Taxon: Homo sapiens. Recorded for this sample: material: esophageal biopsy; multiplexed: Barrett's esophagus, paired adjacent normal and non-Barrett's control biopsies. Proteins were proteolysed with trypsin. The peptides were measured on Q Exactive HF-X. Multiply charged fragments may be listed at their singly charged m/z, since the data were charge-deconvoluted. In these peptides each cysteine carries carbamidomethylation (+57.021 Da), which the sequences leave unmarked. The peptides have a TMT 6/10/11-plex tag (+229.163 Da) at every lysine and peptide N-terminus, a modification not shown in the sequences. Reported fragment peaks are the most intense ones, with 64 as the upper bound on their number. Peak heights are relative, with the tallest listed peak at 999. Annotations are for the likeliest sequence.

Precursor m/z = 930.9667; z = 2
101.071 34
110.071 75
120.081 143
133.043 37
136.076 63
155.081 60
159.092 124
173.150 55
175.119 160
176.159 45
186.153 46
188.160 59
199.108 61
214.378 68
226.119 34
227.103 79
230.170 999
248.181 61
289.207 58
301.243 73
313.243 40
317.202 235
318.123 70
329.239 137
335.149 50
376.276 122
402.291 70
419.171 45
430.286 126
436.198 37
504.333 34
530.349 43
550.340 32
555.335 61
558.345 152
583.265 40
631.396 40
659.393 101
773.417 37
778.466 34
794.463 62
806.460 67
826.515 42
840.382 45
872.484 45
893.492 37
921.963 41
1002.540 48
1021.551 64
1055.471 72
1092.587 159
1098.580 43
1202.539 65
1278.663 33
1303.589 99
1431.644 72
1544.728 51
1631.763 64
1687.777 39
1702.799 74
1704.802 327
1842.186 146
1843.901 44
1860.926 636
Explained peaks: 175.119 (y1); 335.149 (y2); 436.198 (y3); 583.265 (y4); 840.382 (y6); 1055.471 (y8); 1202.539 (y9); 1303.589 (y10); 1431.644 (y11); 1544.728 (y12); 317.202 (b1); 430.286 (b2); 558.345 (b3); 659.393 (b4); 806.460 (b5); 893.492 (b6); 1021.551 (b7); 1092.587 (b8); 1278.663 (b9); 318.123 (y2-NH3); 419.171 (y3-NH3); 289.207 (a1); 402.291 (a2); 530.349 (a3); 631.396 (a4); 778.466 (a5); 921.963 (parent-H2O 2+); 1860.926 (parent); 101.071 (imm(Q)); 120.081 (imm(F)); 133.043 (imm(C(cam))); 159.092 (imm(W)); 230.170 (whole tag)
Rank 1: SLQTFSQAWFTCR [high, 99%]
Modifications: only the fixed ones | Elemental formula: C81[13C]4H126N21[15N]O23S | Error: -0.2 ppm | Intensity explained: 65% | Cleavages seen: 12 of 12 | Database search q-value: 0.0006 | Organism: Homo sapiens | Neutral mass: 1859.919 Da | Residues the ladder does not order: none